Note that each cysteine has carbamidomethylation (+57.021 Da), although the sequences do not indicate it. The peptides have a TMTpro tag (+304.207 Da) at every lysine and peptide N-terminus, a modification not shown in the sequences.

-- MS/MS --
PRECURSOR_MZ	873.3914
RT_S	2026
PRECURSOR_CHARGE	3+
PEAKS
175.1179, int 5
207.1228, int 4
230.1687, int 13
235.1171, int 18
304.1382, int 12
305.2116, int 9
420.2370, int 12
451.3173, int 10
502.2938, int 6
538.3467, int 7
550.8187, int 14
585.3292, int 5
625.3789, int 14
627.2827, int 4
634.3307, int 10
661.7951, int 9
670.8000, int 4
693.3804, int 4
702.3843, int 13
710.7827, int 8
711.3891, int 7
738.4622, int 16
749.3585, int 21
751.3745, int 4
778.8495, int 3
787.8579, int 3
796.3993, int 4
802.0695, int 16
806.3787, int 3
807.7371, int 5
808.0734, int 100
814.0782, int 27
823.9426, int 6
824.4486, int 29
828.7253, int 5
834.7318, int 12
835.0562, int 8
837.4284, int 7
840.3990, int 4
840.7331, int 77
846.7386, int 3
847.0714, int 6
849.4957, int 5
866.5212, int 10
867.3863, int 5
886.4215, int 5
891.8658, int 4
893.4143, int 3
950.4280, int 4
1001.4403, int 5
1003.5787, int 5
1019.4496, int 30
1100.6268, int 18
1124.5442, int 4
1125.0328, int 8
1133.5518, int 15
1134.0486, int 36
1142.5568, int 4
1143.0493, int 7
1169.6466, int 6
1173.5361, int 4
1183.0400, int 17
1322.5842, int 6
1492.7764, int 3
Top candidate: DVDDGSGS(+79.97)PHS(+79.97)PHQLSSK
Est. probability: 0.98
Monoisotopic mass: 2617.1708 Da
Precursor mass error: -7.0 ppm
Share of listed intensity explained: 47%
Organism: Homo sapiens
Neutral mass: 2617.152 Da
Order not fixed by the main ion series: V2-D3, P9-S11
Peak identities:
m/z 451.32: y1+
m/z 538.35: y2+
m/z 625.38: y3+
m/z 738.46: y4+
m/z 866.52: y5+
m/z 1003.58: y6+
m/z 502.29: y6++
m/z 1100.63: y7+
m/z 550.82: y7++
m/z 751.37: y10++
m/z 420.24: b1+
m/z 634.33: b3+
m/z 749.36: b4+
m/z 806.38: b5+
m/z 893.41: b6+
m/z 950.43: b7+
m/z 849.50: y5-NH3+
m/z 1169.65: y8-H3PO4+
m/z 585.33: y8-H3PO4++
m/z 702.38: y10-H3PO4++
m/z 886.42: y14-H3PO4++
m/z 1001.44: y16-H3PO4++
m/z 1019.45: b8-H3PO4+
m/z 627.28: b10-H3PO4++
m/z 710.78: b11-H3PO4++
m/z 891.87: b14-H3PO4++
m/z 840.73: p-H3PO4+++
m/z 867.39: p-H2O+++
m/z 207.12: internal-PH-CO
m/z 235.12: internal-PH
m/z 305.21: whole tag

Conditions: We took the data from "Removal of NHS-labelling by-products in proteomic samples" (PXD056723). The study's record names Homo sapiens and Bos taurus. The sample: strain: Expi293; material: cell line tryptic peptides; treatment: pooled quench conditions; extract: phosphopeptide enriched (Zr IMAC); pooled channels: Tris, hydroxylamine, methylamine quench. enzyme=trypsin. Fragment spectra were generated by HCD and measured on Orbitrap Ascend.